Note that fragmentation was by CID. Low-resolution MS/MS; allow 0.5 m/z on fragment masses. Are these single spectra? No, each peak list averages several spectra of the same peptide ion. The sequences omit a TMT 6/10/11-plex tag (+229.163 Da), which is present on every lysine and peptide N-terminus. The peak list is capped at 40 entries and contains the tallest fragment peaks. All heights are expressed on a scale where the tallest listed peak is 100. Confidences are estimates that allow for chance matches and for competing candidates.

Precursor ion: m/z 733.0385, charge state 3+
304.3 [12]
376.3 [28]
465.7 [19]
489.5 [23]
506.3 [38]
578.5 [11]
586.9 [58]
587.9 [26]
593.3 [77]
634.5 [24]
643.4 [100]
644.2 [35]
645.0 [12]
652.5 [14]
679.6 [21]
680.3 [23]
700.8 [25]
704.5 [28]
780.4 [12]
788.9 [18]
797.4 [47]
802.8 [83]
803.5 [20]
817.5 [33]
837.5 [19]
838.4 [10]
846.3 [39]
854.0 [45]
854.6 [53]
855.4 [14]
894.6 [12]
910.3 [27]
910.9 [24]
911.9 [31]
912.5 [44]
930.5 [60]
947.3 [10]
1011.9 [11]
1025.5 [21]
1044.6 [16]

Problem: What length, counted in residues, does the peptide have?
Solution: Residues: 17.

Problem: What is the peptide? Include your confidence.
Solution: TMLELLNQLDGFSSDER (prob. 99%)

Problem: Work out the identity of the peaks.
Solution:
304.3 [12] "y2"
376.3 [28] "n/a"
465.7 [19] "n/a"
489.5 [23] "n/a"
506.3 [38] "y4"
578.5 [11] "n/a"
586.9 [58] "b8^2"
587.9 [26] "n/a"
593.3 [77] "y5"
634.5 [24] "y11^2 or b9-H2O^2"
643.4 [100] "b9^2"
644.2 [35] "n/a"
645.0 [12] "n/a"
652.5 [14] "n/a"
679.6 [21] "n/a"
680.3 [23] "n/a"
700.8 [25] "b10^2"
704.5 [28] "b4"
780.4 [12] "y7-NH3"
788.9 [18] "n/a"
797.4 [47] "y7"
802.8 [83] "b12^2"
803.5 [20] "n/a"
817.5 [33] "b5"
837.5 [19] "b13-H2O^2"
838.4 [10] "n/a"
846.3 [39] "b13^2"
854.0 [45] "n/a"
854.6 [53] "n/a"
855.4 [14] "n/a"
894.6 [12] "n/a"
910.3 [27] "n/a"
910.9 [24] "n/a"
911.9 [31] "n/a"
912.5 [44] "y8 or b6-H2O"
930.5 [60] "b6"
947.3 [10] "n/a"
1011.9 [11] "n/a"
1025.5 [21] "y9"
1044.6 [16] "b7"

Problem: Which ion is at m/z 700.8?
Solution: That peak, m/z 700.8, is b10^2: the first 10 residues (TMLELLNQLD), charge 2+.

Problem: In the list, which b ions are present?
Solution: b4, b5, b6, b7, b8, b9, b10, b12 and b13.

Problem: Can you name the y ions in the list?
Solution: y2, y4, y5, y7 and y9.